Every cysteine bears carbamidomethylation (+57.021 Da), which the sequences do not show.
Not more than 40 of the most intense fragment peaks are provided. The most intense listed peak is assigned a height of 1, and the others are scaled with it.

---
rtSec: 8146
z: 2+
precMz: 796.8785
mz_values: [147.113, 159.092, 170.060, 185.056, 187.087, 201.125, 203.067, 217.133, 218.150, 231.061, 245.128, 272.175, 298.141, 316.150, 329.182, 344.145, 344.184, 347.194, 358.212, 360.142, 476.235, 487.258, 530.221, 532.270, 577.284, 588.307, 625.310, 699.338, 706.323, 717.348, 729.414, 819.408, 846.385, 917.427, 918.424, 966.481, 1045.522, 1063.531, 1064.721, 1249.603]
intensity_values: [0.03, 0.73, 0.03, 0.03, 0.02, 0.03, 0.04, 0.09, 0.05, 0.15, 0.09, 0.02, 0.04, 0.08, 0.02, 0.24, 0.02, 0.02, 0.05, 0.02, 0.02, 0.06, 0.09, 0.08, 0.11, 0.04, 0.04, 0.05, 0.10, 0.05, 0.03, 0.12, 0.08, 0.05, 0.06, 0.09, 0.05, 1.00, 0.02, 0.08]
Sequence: DDLWPFLETEEAK (99%)
Formula: C73H105N15O25
Theoretical neutral mass: 1591.7406 Da
Precursor error: +1.2 ppm
Share of listed intensity explained: 88%
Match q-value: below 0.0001
Species: Bdellovibrio bacteriovorus
Order taken from the database: none
Fragment matches:
1063.531: y9
159.092: imm W
344.145: b3
231.061: b2
819.408: y7
577.284: y5
706.323: y6
530.221: b4
966.481: y8
217.133: int PF-CO
245.128: int PF
316.150: a3
1249.603: y10
532.270: y9++
487.258: int PFLE
218.150: y2
717.348: int PFLETE
1045.522: y9-H2O
358.212: int PFL
625.310: y10++
203.067: a2
147.113: y1
201.125: y2-NH3
347.194: y3
344.184: int LET
476.235: y4
360.142: int ETE
329.182: y3-H2O

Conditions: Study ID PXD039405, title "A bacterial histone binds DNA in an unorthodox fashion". Proteolysis: trypsin. Fragmented using HCD.